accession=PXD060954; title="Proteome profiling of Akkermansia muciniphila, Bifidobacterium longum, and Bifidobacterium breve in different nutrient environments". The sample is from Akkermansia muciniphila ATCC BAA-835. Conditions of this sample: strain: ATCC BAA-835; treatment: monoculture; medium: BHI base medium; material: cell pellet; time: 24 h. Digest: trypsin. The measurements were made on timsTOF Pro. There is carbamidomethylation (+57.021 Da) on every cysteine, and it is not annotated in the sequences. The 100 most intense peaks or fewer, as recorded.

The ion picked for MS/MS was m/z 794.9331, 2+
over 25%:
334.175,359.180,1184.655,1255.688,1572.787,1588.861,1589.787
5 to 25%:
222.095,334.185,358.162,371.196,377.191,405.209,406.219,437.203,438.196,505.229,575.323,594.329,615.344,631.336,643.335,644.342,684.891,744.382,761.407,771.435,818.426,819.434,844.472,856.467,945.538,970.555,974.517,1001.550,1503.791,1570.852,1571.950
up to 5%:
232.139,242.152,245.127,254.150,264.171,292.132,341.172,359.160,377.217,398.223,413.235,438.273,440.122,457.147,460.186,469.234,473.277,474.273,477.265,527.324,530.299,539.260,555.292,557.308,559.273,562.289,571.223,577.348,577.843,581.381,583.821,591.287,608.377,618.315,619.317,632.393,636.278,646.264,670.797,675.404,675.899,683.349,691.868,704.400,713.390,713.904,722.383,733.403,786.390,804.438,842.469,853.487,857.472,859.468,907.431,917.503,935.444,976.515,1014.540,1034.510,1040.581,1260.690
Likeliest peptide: YGLAPLGVGWVVW[Oxidation]R
Posterior probability: 0.75
Also possible: none
Neutral mass: 1587.852 Da
Peak assignments:
1184.655	y10
1588.861	p
359.180	y2-H2O
334.175	b3
1255.688	y11
818.426	y6
405.209	b4
819.434	y6 M+1
771.435	b8
974.517	y8
615.344	b6
575.323	y4
744.382	y5-NH3
761.407	y5
684.891	y12²⁺
377.191	y2
713.390	y13²⁺
917.503	y7
1014.540	b10
377.217	a4